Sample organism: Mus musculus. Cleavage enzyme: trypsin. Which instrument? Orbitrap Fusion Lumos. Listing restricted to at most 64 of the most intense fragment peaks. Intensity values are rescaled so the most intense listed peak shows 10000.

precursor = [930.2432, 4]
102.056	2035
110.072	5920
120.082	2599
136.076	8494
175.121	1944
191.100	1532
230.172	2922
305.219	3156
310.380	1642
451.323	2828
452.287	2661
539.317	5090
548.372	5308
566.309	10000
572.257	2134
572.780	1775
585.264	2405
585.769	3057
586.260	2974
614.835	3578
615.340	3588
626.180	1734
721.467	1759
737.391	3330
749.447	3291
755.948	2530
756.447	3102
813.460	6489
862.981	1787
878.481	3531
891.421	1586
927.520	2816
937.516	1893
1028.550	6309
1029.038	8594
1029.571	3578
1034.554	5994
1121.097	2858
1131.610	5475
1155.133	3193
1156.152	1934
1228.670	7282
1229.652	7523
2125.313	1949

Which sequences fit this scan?
#1 [TMTpro]-FSPIEEAK[TMTpro]DVESDLASYPPPTVSSSLTSR, probability 99%

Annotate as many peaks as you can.
E immonium 102.056
F immonium 120.082
Y immonium 136.076
y1 175.121
cleaved tag 305.219
b1 452.287
b2 539.317
y11++ 566.309
y12++ 614.835
y12++ iso1 615.340
a4 721.467
y7 737.391
b4 749.447
b8++ 755.948
b8++ iso1 756.447
b9++ 813.460
b11++ 927.520
y9 937.516
b13++ 1028.550
y10 1034.554
y11 1131.610
b16-H2O++ 1155.133
y12 1228.670

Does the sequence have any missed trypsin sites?
Cleavage did not occur after K8; the total is 1.

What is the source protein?
Protein bassoon (Bsn, O88737), residues 3381 to 3409.

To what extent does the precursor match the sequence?
The deviation from the calculated m/z of 930.2393 is +4.2 ppm.

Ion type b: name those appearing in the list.
b1, b2, b4, b8, b9, b11 and b13.